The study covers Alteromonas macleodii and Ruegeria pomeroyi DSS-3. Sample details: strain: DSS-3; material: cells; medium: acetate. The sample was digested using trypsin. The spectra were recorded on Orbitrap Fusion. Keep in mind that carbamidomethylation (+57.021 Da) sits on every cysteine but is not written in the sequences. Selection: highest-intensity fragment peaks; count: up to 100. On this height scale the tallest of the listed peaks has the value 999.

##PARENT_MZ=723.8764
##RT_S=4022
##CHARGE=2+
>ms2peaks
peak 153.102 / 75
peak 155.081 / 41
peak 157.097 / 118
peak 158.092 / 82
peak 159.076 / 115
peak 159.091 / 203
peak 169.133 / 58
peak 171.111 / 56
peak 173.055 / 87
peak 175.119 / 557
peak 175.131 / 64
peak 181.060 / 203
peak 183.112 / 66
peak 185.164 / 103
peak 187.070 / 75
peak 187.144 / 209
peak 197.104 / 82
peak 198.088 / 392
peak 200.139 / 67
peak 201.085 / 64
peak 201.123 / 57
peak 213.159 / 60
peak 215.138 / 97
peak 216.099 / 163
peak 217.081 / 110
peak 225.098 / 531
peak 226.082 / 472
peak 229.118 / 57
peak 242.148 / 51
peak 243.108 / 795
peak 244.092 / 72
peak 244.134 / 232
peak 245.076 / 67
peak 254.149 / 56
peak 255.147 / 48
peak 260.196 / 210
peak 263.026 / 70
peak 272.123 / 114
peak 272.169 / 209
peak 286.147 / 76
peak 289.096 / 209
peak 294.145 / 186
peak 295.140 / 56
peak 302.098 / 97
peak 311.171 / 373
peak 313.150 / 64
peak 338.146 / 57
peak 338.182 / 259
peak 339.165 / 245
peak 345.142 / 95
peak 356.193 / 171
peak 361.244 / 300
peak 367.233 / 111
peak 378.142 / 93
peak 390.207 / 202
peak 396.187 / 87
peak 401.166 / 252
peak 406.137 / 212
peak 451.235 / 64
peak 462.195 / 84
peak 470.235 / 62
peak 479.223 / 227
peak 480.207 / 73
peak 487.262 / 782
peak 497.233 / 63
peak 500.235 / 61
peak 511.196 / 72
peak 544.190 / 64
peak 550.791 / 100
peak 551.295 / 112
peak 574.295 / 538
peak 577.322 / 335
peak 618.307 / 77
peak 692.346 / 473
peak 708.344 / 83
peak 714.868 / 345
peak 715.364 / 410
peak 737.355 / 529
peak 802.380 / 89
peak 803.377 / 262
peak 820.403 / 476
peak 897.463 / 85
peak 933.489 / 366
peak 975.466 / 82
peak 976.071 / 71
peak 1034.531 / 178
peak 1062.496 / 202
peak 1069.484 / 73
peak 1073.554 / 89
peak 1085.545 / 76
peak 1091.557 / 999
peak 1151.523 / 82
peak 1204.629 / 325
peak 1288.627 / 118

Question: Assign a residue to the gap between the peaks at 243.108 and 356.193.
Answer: A difference of 113.085 is observed; it matches leucine or isoleucine (L/I), residue mass 113.084.

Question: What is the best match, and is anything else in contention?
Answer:
  QNIGTIQDTDTLK [firm, 99%]

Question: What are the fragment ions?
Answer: 1091.557 = y10, 243.108 = b2, 225.098 = b2-H2O, 820.403 = y7, 692.346 = y6, 226.082 = b2-NH3, 715.364 = precursor-NH3²⁺, 933.489 = y8, 714.868 = precursor-H2O²⁺, 577.322 = y5, 1204.629 = y11, 361.244 = y3, 803.377 = y7-NH3, 338.182 = b3-H2O, 339.165 = b3-NH3, 260.196 = y2, 187.144 = int TI-CO, 1034.531 = y9, 356.193 = b3, 216.099 = int QD-CO, 159.076 = int GT, 217.081 = int DT, 215.138 = int TI, 345.142 = int QDT, 1073.554 = y10-H2O, 396.187 = b4-NH3, 1069.484 = b10-NH3, 244.092 = int QD, 497.233 = b5-NH3, 171.111 = int IG, 242.148 = int IQ

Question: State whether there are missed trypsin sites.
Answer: None.

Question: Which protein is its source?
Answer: ATP-dependent helicase, DEAD/DEAH box family (SPO3098, Q5LNV5, Ruegeria pomeroyi), residues 468 to 480.